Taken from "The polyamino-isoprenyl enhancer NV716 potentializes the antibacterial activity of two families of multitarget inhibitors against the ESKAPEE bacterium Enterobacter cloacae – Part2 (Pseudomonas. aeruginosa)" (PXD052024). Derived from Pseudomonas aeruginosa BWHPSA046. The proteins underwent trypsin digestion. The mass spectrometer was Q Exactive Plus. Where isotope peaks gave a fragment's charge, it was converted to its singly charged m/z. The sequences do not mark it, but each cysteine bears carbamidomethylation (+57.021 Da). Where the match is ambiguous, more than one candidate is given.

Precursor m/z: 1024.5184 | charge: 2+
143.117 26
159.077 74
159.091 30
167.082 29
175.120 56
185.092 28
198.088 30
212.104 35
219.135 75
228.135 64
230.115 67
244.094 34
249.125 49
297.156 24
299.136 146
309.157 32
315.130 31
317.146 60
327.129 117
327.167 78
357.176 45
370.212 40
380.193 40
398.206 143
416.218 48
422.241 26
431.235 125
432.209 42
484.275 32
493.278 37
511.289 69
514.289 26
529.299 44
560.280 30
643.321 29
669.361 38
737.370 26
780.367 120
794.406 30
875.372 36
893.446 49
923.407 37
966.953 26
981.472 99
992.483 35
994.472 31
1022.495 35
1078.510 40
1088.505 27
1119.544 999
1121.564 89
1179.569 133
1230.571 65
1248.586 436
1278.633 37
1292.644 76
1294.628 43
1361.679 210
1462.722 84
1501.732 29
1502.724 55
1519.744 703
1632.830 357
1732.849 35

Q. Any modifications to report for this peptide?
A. Negative.

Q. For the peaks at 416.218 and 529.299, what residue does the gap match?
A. Observed difference: 113.081. Matching residue: leucine or isoleucine (L/I). Residue mass: 113.084.

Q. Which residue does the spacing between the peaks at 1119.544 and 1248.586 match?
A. A gap of 129.042 fits glutamate (E), residue mass 129.043.

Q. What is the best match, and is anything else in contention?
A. TGASVLGTLEPELSFDQQR (prob. 99%)

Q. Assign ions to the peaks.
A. y1 (175.12), y3 (431.24), y6 (780.37), y7 (893.45), y8 (1022.50), y9 (1119.54), y9++ (560.28), y10 (1248.59), y11 (1361.68), y12 (1462.72), y13 (1519.74), y14 (1632.83), b2 (159.08), b3 (230.12), b4 (317.15), b5 (416.22), b6 (529.30), y10-H2O (1230.57), y13-H2O (1501.73), b3-H2O (212.10), b4-H2O (299.14), b5-H2O (398.21), b6-H2O (511.29), b8-H2O (669.36), int(DQ) (244.09)

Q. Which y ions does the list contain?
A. y1, y3, y6, y7, y8, y9, y10, y11, y12, y13 and y14.

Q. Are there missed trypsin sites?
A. Zero missed sites.

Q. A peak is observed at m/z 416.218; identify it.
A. Peak at m/z 416.218, assigned b5: the first 5 residues (TGASV), charge 1+.

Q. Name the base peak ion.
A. It is y9 at m/z 1119.544: the last 9 residues (PELSFDQQR), charge 1+.